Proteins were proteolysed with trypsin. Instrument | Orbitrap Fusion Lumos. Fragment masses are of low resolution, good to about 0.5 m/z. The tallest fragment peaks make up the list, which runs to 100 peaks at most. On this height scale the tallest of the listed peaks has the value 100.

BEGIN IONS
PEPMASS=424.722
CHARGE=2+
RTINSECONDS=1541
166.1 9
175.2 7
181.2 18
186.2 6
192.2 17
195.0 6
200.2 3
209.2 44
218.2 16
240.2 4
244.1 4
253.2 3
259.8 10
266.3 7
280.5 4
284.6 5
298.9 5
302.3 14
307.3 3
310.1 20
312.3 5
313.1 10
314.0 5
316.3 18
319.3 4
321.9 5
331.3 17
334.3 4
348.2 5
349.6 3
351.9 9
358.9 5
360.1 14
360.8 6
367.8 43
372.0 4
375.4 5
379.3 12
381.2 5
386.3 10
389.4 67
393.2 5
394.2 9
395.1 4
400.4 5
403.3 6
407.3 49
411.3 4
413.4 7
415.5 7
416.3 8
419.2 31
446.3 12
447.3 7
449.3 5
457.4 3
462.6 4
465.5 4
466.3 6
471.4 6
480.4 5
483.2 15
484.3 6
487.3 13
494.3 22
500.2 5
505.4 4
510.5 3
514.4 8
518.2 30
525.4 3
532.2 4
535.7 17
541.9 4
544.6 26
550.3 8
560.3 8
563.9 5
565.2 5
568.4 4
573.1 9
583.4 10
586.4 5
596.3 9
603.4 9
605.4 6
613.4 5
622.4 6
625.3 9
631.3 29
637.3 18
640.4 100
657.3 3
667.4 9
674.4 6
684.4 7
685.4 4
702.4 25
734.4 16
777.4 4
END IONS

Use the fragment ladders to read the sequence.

For precursor m/z 424.722 and charge 2+: neutral mass 847.429 Da.

The y series goes from the C-terminus, and its starting value is water plus a proton (19.018):
y2 218.2: +199.2 = tentatively A + K/Q, order unknown
y3 331.3: +113.1 = L/I
y4 446.3: +115.0 = D
y5 583.4: +137.1 = H
y6 640.4: +57.0 = G
y7 777.4: +137.0 = H
What remains between the final y ion and the whole peptide (MH+)? 71.0 = A

The b series goes from the N-terminus, and its starting value is a proton (1.007):
b2 209.2: +208.2 = tentatively A + H, order unknown
b4 403.3: +194.1 = tentatively G + H, or P + P, order unknown
b5 518.2: +114.9 = D
b6 631.3: +113.1 = L/I
b7 702.4: +71.1 = A
Difference between MH+ less water and the last b ion: 128.0 = K/Q

The peptide assignment is AHGHDLAK, for which the calculated mass is 847.430 Da. Note that the steps do not separate L from I or K from Q.

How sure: very strong
Annotated peaks:
m/z 218.2: y2
m/z 331.3: y3
m/z 446.3: y4
m/z 583.4: y5
m/z 640.4: y6
m/z 777.4: y7
m/z 389.4: y7^2
m/z 209.2: b2
m/z 403.3: b4
m/z 518.2: b5
m/z 631.3: b6
m/z 702.4: b7
m/z 500.2: b5-H2O
m/z 613.4: b6-H2O
m/z 684.4: b7-H2O
m/z 181.2: a2
m/z 603.4: a6
m/z 685.4: b7-H2O M+1